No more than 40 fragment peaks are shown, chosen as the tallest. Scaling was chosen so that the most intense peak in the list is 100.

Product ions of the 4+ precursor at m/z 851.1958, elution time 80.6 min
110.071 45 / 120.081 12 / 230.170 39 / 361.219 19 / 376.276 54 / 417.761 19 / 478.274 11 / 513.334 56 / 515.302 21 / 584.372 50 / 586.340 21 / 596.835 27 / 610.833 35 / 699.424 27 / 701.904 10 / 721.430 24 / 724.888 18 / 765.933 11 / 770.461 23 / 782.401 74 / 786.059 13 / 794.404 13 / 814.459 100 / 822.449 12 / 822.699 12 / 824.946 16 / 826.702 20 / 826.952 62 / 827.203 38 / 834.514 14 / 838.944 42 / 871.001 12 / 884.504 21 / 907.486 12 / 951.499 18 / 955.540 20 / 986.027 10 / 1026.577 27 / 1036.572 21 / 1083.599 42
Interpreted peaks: 110.071 = imm(H) | 230.170 = whole tag | 361.219 = y4 2+ | 376.276 = y1 | 417.761 = y5 2+ | 513.334 = y2 | 515.302 = b3 | 584.372 = y3 | 586.340 = b4 | 610.833 = b11 2+ | 699.424 = b5 | 701.904 = y11-H3PO4 2+ | 721.430 = y4 | 724.888 = b13 2+ | 765.933 = y13-H3PO4 2+ | 770.461 = b6 | 782.401 = b14 2+ | 814.459 = y14-H3PO4 2+ | 826.702 = precursor-H3PO4 4+ | 826.952 = precursor-H3PO4 4+ M+1 | 827.203 = precursor-H3PO4 4+ M+2 | 834.514 = y5 | 838.944 = b15 2+ | 871.001 = y15-H3PO4 2+ | 884.504 = b7 | 951.499 = b18 2+ | 955.540 = b8 | 986.027 = y17-H3PO4 2+ | 1026.577 = b9 | 1036.572 = y7 | 1083.599 = b10
Sequence: (tmt)-VADALANAAGHLDDLPGALS(ph)ALSDLHAHK(tmt), probability 95%
Modified residues: a TMT 6/10/11-plex tag on the N-terminus, phosphorylation on S20 and a TMT 6/10/11-plex tag on K29
Formula: C140[13C]8H240N39[15N]2O48P
Theoretical neutral mass: 3400.7546 Da
Precursor mass error: -0.2 ppm
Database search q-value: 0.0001
Neutral mass: 3400.754 Da

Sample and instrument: The sample derives from Mus musculus. Sample details: strain: C57BL/6J; material: quadriceps muscle; extract: TiO2 phosphopeptide enrichment (acetyl-lysine flow-through); sex: male; mixed groups: young, aged, aged + Corylin, pooled reference. Proteins were digested with trypsin. The experiment used Orbitrap Fusion Lumos as its mass spectrometer.